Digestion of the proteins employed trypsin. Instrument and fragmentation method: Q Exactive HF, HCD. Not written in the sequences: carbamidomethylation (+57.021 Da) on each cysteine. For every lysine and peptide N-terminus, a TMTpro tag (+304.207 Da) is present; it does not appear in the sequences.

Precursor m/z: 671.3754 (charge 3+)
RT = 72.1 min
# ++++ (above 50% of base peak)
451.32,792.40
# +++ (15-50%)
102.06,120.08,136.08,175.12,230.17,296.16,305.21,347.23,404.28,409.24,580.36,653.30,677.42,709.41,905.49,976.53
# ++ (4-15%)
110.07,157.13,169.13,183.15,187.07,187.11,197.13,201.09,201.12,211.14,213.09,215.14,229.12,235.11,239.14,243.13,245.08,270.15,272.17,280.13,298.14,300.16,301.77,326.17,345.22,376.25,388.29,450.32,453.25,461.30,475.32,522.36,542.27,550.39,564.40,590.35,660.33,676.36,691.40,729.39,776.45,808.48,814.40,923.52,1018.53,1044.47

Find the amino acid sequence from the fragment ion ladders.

The precursor, m/z 671.3754 with charge state 3+, has neutral mass 2011.104 Da.

We read the y series from the C-terminus, starting from water plus a proton (19.018):
y1 451.32: +432.30 = K(+304.21)
y2 580.36: +129.04 = E
y3 709.41: +129.05 = E
y4 808.48: +99.07 = V
What is left from the last y ion to MH+: 1203.63 = a gap of unknown composition

b ions: N-terminus first, starting mass one proton (1.007):
b1 404.28: +403.27 = V with the terminal +304.21
b2 475.32: +71.04 = A
b3 590.35: +115.03 = D
b5 792.40: +202.05 = possibly D + S (order not shown)
b6 905.49: +113.09 = L/I
b7 976.53: +71.04 = A

From b 976.53, y 808.48 and the neutral mass: 228.11 = possibly D + L/I, or E + V, or M + P (order not shown)

Partial sequence: VAD{202.05}LA{228.11}VEEK. L stands for leucine or isoleucine, which have the same mass.

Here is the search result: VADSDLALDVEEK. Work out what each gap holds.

202.05 = SD (calculated 202.059)
228.11 = LD (calculated 228.111)
Calculated mass 2011.097 Da; observed 2011.104 Da.

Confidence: 0.99
Fragment annotation:
  102.06 immonium E
  300.16 int. DLA
  305.21 whole tag
  404.28 b1
  451.32 y1
  453.25 y5-H2O 2+
  475.32 b2
  580.36 y2
  590.35 b3
  691.40 y3-H2O
  709.41 y3
  792.40 b5
  808.48 y4
  905.49 b6
  976.53 b7